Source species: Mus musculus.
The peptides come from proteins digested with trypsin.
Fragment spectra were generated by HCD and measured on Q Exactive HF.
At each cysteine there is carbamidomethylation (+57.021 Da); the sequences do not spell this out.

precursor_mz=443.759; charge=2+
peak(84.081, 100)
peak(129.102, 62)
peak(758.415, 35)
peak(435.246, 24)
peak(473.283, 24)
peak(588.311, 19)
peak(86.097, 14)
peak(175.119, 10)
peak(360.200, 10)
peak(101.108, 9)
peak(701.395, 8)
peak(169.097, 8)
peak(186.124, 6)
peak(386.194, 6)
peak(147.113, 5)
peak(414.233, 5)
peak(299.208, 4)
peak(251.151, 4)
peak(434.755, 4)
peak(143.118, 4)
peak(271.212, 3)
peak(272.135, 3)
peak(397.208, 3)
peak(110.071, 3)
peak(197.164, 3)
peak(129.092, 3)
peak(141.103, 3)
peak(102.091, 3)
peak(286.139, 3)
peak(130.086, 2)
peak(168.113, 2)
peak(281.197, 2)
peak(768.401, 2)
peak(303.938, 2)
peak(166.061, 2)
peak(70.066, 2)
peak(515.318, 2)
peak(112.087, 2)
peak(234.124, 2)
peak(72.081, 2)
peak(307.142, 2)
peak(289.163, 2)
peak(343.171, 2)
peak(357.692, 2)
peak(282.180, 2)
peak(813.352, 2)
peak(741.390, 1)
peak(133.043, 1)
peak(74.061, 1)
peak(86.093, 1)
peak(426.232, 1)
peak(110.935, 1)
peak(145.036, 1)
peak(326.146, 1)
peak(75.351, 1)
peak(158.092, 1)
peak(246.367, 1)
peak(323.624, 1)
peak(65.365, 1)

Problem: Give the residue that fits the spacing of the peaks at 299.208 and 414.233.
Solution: Spacing 115.025 -> aspartate (D), residue mass 115.027.

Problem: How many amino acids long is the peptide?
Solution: Its length is 8 residues.

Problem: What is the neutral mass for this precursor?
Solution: It is 885.503 Da, since (m/z − 1.00728) × 2 gives that value.

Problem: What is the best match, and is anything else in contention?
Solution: KGIDLANR
Confidence in the match: almost certain

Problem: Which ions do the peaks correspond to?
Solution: 84.081 [immonium K-NH3], 758.415 [y7], 435.246 [p-NH3++], 473.283 [y4], 588.311 [y5], 86.097 [immonium L/I], 175.119 [y1], 360.200 [y3], 101.108 [a1], 701.395 [y6], 169.097 [b2-NH3], 186.124 [b2], 414.233 [b4], 299.208 [b3], 434.755 [p-H2O++], 271.212 [a3], 272.135 [y2-NH3], 397.208 [b4-NH3], 286.139 [internal GID], 168.113 [b2-H2O], 281.197 [b3-H2O], 112.087 [immonium R-NH3], 289.163 [y2], 343.171 [y3-NH3], 282.180 [b3-NH3], 741.390 [y7-NH3], 158.092 [y1-NH3]

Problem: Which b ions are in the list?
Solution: b2, b3 and b4.

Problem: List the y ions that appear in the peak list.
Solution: y1, y2, y3, y4, y5, y6 and y7.